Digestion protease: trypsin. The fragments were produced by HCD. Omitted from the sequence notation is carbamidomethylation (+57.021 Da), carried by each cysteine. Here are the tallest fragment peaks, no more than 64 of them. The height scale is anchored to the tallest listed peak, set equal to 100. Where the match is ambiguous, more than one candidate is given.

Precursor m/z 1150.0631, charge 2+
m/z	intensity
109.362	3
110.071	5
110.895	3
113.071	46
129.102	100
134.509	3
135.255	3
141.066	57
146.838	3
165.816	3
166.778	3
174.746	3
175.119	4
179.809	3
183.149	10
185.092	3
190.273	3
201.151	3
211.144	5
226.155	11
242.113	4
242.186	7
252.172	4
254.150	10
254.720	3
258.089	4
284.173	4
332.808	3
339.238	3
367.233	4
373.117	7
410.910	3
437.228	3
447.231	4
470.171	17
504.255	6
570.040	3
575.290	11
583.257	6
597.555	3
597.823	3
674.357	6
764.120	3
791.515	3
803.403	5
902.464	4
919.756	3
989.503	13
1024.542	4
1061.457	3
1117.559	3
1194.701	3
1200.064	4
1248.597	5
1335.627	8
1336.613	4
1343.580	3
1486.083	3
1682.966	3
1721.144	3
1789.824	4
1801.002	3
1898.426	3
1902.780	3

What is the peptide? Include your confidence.
[Carbamyl]-PLKPPCDLSMQSVEVAGSGGAR (confidence 99%)

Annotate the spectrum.
a1 113.071; b1 141.066; y1 175.119; a2 226.155; int LK 242.186; b2 254.150; int PC 258.089; int LKP 339.238; int PCD 373.117; y5 447.231; int PPCD 470.171; y6 504.255; y7 575.290; int PPCDL 583.257; y8 674.357; y9 803.403; y10 902.464; y11 989.503; y12 1117.559; y13 1248.597; y14 1335.627

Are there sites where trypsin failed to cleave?
It has none.

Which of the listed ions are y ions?
y1, y5, y6, y7, y8, y9, y10, y11, y12, y13 and y14.

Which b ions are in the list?
b1 and b2.

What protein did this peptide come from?
Long-chain-fatty-acid--CoA ligase 1 (ACSL1, P33121), residues 50 to 71.